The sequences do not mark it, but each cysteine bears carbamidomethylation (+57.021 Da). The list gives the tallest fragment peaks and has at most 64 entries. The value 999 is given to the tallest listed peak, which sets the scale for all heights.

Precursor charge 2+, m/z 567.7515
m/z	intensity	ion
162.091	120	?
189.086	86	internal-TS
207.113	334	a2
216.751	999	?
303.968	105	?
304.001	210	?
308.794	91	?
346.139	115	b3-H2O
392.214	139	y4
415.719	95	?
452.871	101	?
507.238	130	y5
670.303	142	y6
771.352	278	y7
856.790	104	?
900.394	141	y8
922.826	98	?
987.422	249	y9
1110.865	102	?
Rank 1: FSETYDTSGK (prob. 0.99)
Modified residues: none
Precursor error: +0.7 ppm
Explained intensity: 44%
From protein: Inositol polyphosphate 5-phosphatase K isoform X2 (inpp5kb, A0A8M2B205)
Position in protein: 310-319

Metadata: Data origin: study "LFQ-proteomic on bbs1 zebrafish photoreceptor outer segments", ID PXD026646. Sampled organism(s): Danio rerio. The protease here was trypsin. The peptide ions were fragmented by HCD; the mass spectrometer was Q Exactive HF.